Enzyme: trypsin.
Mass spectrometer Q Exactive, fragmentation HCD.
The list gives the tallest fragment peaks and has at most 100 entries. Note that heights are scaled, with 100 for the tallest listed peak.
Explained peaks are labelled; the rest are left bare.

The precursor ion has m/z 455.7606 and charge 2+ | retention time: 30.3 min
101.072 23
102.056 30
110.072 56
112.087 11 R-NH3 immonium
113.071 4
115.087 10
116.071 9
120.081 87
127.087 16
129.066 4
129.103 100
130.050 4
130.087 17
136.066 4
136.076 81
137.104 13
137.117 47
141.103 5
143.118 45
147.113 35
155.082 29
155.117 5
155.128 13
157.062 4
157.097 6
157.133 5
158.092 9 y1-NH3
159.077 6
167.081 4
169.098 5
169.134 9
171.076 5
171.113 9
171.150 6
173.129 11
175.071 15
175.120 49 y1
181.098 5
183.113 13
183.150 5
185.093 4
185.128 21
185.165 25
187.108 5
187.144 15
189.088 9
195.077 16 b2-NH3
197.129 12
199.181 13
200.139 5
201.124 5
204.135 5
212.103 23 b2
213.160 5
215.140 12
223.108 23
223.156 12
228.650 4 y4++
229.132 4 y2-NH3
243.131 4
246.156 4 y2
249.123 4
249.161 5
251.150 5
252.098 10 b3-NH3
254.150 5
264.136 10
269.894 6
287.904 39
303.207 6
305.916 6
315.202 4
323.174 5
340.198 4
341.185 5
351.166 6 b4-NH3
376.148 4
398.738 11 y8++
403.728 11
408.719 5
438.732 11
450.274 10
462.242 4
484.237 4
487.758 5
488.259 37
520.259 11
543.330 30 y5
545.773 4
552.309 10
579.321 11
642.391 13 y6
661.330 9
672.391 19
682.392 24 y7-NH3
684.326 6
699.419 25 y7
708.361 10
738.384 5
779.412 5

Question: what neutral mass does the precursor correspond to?
Take the m/z, subtract 1.00728, multiply what remains by 2, and you get 909.507 Da.

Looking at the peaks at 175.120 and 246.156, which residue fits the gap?
Here the gap is 71.036, a match for alanine (A) with its residue mass of 71.037.

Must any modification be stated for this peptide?
The answer is no.

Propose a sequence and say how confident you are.
NPGVSPLAR (confidence 99%)

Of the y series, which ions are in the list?
y1, y2, y4, y5, y6, y7 and y8.

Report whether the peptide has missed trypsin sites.
Zero.

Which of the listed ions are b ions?
b2.

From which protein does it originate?
TRPM8 channel-associated factor 1 (TCAF1, Q9Y4C2, Homo sapiens), residues 370 to 378.